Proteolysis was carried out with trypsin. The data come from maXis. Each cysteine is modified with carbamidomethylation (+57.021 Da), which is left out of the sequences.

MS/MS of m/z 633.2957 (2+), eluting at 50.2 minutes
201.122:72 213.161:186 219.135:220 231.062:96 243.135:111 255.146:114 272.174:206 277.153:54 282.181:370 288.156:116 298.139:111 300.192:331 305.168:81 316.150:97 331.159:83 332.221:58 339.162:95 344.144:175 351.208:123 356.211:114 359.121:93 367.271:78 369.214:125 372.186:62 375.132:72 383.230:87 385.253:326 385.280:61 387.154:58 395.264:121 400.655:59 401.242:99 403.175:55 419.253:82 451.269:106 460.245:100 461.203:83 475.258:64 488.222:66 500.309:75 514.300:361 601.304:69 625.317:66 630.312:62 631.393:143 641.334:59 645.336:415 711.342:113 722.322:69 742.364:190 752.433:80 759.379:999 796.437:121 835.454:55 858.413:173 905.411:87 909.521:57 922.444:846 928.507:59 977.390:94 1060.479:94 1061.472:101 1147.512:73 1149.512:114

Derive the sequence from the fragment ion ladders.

Taking the precursor at m/z 633.2957 with its charge of 2+, we get a neutral mass of 1264.577 Da.

y series, reading in from the C-terminus, initial value water plus a proton (19.018):
y2 272.174: +253.156 = maybe P + R; order not shown
y3 385.253: +113.079 = L/I
y4 514.300: +129.047 = E
y5 645.336: +131.036 = M
y6 759.379: +114.043 = N
y7 922.444: +163.065 = Y
Subtracting the last y ion from MH+: 343.14 = an open gap

b series, read from the N-terminus, starting from a proton (1.007):
b2 231.062: +230.055 = possibly D + D
b3 344.144: +113.082 = L/I

From these steps alone: [gap 230.055]LYNMEL[gap 253.156]. Any L could be I.

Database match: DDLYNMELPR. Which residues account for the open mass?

230.055: DD, 230.054 by calculation
253.156: PR, 253.154 by calculation
The whole peptide comes to 1264.576 Da, against 1264.577 measured.

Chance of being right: 99%
Fragment ions:
231.062 → b2
243.135 → internal-EL
255.146 → y2-NH3
272.174 → y2
277.153 → internal-LY
316.150 → a3
344.144 → b3
375.132 → internal-NME
385.253 → y3
514.300 → y4
645.336 → y5
742.364 → y6-NH3
759.379 → y6
905.411 → y7-NH3
922.444 → y7
977.390 → b8-NH3